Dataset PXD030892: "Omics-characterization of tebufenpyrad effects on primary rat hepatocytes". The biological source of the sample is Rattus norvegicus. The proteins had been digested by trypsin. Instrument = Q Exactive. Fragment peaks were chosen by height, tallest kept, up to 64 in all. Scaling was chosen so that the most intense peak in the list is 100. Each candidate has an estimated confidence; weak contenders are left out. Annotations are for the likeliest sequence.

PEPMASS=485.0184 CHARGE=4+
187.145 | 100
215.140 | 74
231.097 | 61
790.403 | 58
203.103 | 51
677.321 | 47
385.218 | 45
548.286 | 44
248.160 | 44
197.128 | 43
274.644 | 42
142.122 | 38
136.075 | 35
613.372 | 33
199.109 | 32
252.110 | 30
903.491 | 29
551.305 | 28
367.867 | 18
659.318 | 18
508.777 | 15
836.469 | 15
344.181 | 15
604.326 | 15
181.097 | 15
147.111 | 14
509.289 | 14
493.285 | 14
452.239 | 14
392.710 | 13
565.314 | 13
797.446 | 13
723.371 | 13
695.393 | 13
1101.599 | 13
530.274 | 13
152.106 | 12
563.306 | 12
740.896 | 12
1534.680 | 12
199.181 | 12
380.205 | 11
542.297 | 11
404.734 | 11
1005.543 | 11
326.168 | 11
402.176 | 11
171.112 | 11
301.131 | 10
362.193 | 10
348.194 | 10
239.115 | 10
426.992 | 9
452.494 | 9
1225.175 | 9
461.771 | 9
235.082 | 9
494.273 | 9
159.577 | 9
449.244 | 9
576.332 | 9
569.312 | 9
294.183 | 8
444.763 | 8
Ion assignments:
136.075 → immonium Y
147.111 → y1
171.112 → int PT-CO
181.097 → int PT-H2O
187.145 → a2
197.128 → b2-H2O
199.109 → int PT
203.103 → int TE-CO
215.140 → b2
231.097 → int TE
239.115 → int HT
248.160 → y2
252.110 → int NH
274.644 → y4^2
301.131 → int YH
326.168 → b3-H2O
344.181 → b3
367.867 → y9^3
380.205 → int KNH
385.218 → y3
402.176 → int YHT
493.285 → int IKNH
494.273 → y12^3
508.777 → b9-H2O^2
530.274 → y4-H2O
542.297 → y9-H2O^2
548.286 → y4
551.305 → y9^2
565.314 → b10-H2O^2
659.318 → y5-H2O
677.321 → y5
695.393 → b12^2
740.896 → y12^2
790.403 → y6
797.446 → y13^2
836.469 → b7
903.491 → y7
1101.599 → y9
Peptide matches: {"LTEIKNHPTLIEYHTK": "99%"}
Monoisotopic mass: 1936.0418 Da; Explained intensity: 76%; Backbone bonds with an ion: 11 of 15; From protein: Apolipoprotein A-I (Apoa1, P04639); Neutral mass: 1936.044 Da; Residues whose order the peaks leave open: L1-T2, K5-H7, P8-T9